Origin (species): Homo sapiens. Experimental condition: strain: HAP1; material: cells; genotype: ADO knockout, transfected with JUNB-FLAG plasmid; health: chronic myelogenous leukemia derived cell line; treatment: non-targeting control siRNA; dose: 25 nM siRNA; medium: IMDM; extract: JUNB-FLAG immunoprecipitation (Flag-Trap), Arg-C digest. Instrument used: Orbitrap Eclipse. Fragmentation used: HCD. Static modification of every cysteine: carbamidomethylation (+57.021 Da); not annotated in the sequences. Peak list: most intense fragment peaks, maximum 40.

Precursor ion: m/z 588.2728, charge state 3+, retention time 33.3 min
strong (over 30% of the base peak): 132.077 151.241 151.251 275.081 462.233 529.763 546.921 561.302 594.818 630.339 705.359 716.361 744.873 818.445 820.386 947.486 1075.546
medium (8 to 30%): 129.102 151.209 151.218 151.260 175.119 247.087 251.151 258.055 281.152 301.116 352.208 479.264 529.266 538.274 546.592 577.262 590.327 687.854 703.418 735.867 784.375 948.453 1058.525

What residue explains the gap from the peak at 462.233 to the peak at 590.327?
Here the gap is 128.094, a match for lysine (K) with its residue mass of 128.095.

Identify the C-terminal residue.
R, arginine.

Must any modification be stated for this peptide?
No, there is none to report.

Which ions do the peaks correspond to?
175.119 (y_1 +R), 462.233 (y_4 +SAE), 590.327 (y_5 +K), 703.418 (y_6 +L), 352.208 (y_6^2), 818.445 (y_7 +D), 947.486 (y_8 +E), 1075.546 (y_9 +Q), 538.274 (y_9^2), 594.818 (y_10^2 +I), 630.339 (y_11^2 +A), 687.854 (y_12^2 +D), 716.361 (y_13^2 +G), 744.873 (y_14^2 +G), 275.081 (b_2 +NC), 1058.525 (y_9-NH3), 529.266 (y_9-H2O^2), 529.763 (y_9-NH3^2), 735.867 (y_14-H2O^2), 258.055 (b_2-NH3), 247.087 (a_2), 301.116 (internal GGDA)

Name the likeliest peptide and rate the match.
NCGGDAIQEDLKSAER (99%)